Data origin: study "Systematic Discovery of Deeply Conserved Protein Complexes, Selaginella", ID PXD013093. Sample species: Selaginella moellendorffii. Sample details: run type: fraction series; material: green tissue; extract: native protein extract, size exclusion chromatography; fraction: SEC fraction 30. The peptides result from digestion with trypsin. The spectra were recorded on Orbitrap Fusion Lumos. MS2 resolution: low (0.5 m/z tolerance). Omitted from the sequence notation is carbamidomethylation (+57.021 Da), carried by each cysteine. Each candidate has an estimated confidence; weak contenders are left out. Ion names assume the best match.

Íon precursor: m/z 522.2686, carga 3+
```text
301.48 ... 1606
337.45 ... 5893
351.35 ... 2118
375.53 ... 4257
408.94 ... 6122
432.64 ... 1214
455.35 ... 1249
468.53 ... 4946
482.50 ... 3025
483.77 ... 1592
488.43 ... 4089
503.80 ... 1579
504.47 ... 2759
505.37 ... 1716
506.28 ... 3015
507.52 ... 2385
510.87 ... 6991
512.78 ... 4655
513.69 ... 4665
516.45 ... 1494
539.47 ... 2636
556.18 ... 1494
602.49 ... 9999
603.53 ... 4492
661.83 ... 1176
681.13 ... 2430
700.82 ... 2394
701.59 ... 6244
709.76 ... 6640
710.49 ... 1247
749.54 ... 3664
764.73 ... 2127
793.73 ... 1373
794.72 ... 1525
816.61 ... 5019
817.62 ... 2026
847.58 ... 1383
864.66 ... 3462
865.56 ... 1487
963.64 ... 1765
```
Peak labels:
351.35: b6^2+
375.53: y6^2+
408.94: b7^2+
455.35: b4
482.50: b8^2+ or y8^2+
488.43: y4
516.45: precursor-18^3+
539.47: b9^2+
556.18: y9^2+
602.49: y5 or b5
681.13: y11^2+
701.59: b6
709.76: y12^2+
749.54: y6
816.61: b7
817.62: b7 isotope
847.58: y7-17
864.66: y7
865.56: y7 isotope
963.64: y8 or b8
Interpretation: FGLHFVDFNNNLK
Reliability: very strong
Molecular formula: C74H105N19O19 | Intensity explained: 55% | Cleavages seen: 6 of 12 | Residues whose order the peaks leave open: L3-H4, F5-V6, F8-N9, N10-K13